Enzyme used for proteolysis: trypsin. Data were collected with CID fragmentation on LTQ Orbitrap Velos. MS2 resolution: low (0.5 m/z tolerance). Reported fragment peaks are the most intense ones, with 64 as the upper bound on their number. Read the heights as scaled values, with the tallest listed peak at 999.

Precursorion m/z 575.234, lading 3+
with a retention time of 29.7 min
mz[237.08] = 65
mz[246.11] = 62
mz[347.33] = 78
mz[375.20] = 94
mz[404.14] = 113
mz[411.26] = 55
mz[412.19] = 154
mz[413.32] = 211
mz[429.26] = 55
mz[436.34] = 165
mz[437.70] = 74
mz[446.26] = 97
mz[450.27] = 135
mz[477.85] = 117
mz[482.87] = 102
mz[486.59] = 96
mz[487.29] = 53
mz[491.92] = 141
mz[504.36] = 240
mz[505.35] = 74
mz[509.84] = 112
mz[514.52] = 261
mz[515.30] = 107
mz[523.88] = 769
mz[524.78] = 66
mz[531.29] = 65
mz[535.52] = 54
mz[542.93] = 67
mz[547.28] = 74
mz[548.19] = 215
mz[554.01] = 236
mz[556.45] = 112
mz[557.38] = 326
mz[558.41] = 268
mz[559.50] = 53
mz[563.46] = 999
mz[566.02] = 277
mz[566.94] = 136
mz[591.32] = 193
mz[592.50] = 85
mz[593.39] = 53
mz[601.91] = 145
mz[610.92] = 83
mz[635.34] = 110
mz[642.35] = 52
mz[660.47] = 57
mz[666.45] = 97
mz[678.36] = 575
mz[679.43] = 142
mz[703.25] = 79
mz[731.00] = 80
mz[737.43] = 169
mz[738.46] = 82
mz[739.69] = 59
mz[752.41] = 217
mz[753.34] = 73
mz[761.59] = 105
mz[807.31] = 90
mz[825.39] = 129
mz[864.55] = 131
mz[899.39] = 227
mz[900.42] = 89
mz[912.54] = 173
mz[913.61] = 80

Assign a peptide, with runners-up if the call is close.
{"DSDRDYFM[Oxidation]SSEEAR": 0.99}

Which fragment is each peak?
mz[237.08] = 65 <?>
mz[246.11] = 62 <y2>
mz[347.33] = 78 <?>
mz[375.20] = 94 <y3>
mz[404.14] = 113 <?>
mz[411.26] = 55 <?>
mz[412.19] = 154 <?>
mz[413.32] = 211 <y7^2>
mz[429.26] = 55 <?>
mz[436.34] = 165 <?>
mz[437.70] = 74 <?>
mz[446.26] = 97 <a4>
mz[450.27] = 135 <b7^2>
mz[477.85] = 117 <?>
mz[482.87] = 102 <?>
mz[486.59] = 96 <?>
mz[487.29] = 53 <?>
mz[491.92] = 141 <?>
mz[504.36] = 240 <y4>
mz[505.35] = 74 <y4 M+1>
mz[509.84] = 112 <?>
mz[514.52] = 261 <?>
mz[515.30] = 107 <?>
mz[523.88] = 769 <b8^2>
mz[524.78] = 66 <?>
mz[531.29] = 65 <?>
mz[535.52] = 54 <?>
mz[542.93] = 67 <?>
mz[547.28] = 74 <?>
mz[548.19] = 215 <?>
mz[554.01] = 236 <?>
mz[556.45] = 112 <?>
mz[557.38] = 326 <?>
mz[558.41] = 268 <?>
mz[559.50] = 53 <?>
mz[563.46] = 999 <?>
mz[566.02] = 277 <?>
mz[566.94] = 136 <?>
mz[591.32] = 193 <y5>
mz[592.50] = 85 <y5 M+1>
mz[593.39] = 53 <?>
mz[601.91] = 145 <b10-H2O^2>
mz[610.92] = 83 <b10^2>
mz[635.34] = 110 <?>
mz[642.35] = 52 <?>
mz[660.47] = 57 <?>
mz[666.45] = 97 <b11-H2O^2>
mz[678.36] = 575 <y6>
mz[679.43] = 142 <y6 M+1>
mz[703.25] = 79 <?>
mz[731.00] = 80 <b12-H2O^2>
mz[737.43] = 169 <?>
mz[738.46] = 82 <?>
mz[739.69] = 59 <?>
mz[752.41] = 217 <b6 or y12-H2O^2>
mz[753.34] = 73 <?>
mz[761.59] = 105 <y12^2>
mz[807.31] = 90 <?>
mz[825.39] = 129 <y7>
mz[864.55] = 131 <?>
mz[899.39] = 227 <b7>
mz[900.42] = 89 <b7 M+1>
mz[912.54] = 173 <?>
mz[913.61] = 80 <?>

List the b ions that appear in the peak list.
b7, b8 and b10.

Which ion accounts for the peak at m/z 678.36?
m/z 678.36: y6, the last 6 residues (SSEEAR), charge 1+.

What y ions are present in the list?
y2, y3, y4, y5, y6, y7 and y12.